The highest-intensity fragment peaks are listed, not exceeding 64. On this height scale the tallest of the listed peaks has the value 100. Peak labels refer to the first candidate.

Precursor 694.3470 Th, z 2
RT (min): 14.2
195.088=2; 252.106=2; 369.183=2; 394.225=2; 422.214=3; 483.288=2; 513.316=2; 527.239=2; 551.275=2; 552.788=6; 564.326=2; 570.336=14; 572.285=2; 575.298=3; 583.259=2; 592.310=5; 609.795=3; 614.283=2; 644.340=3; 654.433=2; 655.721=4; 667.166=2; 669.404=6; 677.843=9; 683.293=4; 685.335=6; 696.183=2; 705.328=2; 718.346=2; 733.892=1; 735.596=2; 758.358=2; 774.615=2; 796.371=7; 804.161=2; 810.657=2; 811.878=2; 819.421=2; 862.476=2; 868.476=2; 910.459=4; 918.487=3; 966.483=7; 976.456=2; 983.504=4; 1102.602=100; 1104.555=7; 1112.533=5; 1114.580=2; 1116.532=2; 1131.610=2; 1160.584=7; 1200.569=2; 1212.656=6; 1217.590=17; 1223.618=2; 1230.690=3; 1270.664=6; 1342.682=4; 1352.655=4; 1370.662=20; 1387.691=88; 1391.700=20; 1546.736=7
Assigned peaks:
394.225 a(3)
422.214 b(3)
564.326 a(5)
575.298 b(5)-NH3
592.310 b(5)
683.293 y(5)
685.335 p-H2O++
796.371 y(6)
868.476 b(7)
966.483 y(8)
983.504 b(8)
1112.533 b(9)
1200.569 y(10)-NH3
1217.590 y(10)
1387.691 p
Rank 1: [Carbamidomethyl]-INHGILYDEEK (prob. 25%); or INH[Carbamidomethyl]GILYDEEK (prob. 10%)
The doubt is over which residue is modified.
Precursor neutral mass: 1386.679 Da

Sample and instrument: The sample was obtained from Homo sapiens. The study asks which factors drive structural valve deterioration of bioprosthetic heart valves fixed with ethylene glycol diglycidyl ether (EGDE) instead of glutaraldehyde. Proteomes of EGDE-treated bioprosthetic valves explanted because of structural valve deterioration were compared with native aortic valves excised for calcific aortic valve disease. Enzyme used for proteolysis: trypsin. Acquisition was done on maXis.